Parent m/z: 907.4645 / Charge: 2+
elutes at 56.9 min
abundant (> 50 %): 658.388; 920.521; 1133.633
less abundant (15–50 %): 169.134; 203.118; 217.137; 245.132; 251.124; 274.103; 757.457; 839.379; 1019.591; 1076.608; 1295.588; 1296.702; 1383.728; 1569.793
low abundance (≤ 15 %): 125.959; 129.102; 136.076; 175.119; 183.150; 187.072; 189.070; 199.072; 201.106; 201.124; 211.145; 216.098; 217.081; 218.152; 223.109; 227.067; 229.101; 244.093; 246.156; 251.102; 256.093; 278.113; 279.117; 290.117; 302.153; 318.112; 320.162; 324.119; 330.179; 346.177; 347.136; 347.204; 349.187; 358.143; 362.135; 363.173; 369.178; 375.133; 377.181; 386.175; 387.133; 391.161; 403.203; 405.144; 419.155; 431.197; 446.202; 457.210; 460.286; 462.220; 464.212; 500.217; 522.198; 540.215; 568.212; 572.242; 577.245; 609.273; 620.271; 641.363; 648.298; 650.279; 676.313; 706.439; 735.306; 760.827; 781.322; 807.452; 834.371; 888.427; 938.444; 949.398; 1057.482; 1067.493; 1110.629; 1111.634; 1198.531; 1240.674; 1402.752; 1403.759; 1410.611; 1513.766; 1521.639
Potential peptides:
#1 IMGESYGGVYVPTLTAR: 0.99
Modified residues: none | Molecular formula: C81H128N20O25S | Theoretical neutral mass: 1812.9080 Da | Share of listed intensity explained: 60% | Cleavages seen: 14 of 16 | Termini: one end was not made by the enzyme | Stretches of unproven order: I1-M2, P12-T13
Fragment ions: y(1) = 175.119, y(2) = 246.156, y(3) = 347.204, y(4) = 460.286, y(6) = 658.388, y(7) = 757.457, y(8) = 920.521, y(9) = 1019.591, y(10) = 1076.608, y(11) = 1133.633, y(12) = 1296.702, y(13) = 1383.728, y(15) = 1569.793, b(2) = 245.132, b(3) = 302.153, b(4) = 431.197, y(3)-NH3 = 330.179, y(6)-NH3 = 641.363, b(5)-H2O = 500.217, a(2) = 217.137, a(4) = 403.203, int GE = 187.072, int MG = 189.070, int ES-H2O = 199.072, int ES = 217.081, int SY-CO = 223.109, int SY = 251.102, int GES-H2O = 256.093, int GES = 274.103, int YGG = 278.113, int MGE = 318.112, int GVY = 320.162, int YGGV = 377.181, int MGES = 405.144, imm. Y = 136.076

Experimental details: The peptides result from digestion with trypsin. The experiment used HCD for fragmentation.